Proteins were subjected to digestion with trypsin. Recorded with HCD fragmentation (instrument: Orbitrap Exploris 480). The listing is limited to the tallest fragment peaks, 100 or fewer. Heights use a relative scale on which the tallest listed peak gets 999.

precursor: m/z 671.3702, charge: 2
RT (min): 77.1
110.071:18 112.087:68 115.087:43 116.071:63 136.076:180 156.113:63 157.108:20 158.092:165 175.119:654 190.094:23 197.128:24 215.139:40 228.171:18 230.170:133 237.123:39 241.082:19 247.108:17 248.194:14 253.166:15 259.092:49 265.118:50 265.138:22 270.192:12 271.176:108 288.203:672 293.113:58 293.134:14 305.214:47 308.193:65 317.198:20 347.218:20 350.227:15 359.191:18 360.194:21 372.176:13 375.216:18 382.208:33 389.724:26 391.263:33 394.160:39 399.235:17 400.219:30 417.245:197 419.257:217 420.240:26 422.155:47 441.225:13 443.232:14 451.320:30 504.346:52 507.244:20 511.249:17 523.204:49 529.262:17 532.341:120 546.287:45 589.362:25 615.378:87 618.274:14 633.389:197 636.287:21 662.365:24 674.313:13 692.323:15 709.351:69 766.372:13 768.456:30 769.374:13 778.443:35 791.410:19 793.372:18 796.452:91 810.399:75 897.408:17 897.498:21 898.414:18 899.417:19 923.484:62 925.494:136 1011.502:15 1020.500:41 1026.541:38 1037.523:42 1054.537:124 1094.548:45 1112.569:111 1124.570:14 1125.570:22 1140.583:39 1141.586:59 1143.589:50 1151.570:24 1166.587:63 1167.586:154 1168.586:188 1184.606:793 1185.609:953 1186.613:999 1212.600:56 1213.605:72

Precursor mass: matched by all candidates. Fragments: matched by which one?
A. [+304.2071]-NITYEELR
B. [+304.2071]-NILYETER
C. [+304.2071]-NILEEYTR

Option: A; peptide: [+304.2071]-NITYEELR.

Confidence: near certain, 99%
Ions assigned:
175.119: y1
288.203: y2
417.245: y3
546.287: y4
709.351: y5
810.399: y6
923.484: y7
419.257: b1
532.341: b2
633.389: b3
796.452: b4
925.494: b5
1054.537: b6
157.108: y1-H2O
158.092: y1-NH3
270.192: y2-H2O
271.176: y2-NH3
399.235: y3-H2O
400.219: y3-NH3
529.262: y4-NH3
692.323: y5-NH3
793.372: y6-NH3
615.378: b3-H2O
778.443: b4-H2O
391.263: a1
504.346: a2
768.456: a4
897.498: a5
1026.541: a6
662.365: precursor-H2O^2+
372.176: int(EEL)
394.160: int(TYE)
422.155: int(YEE)
507.244: int(ITYE)
523.204: int(TYEE)
112.087: R-NH3 immonium
136.076: Y immonium
305.214: cleaved tag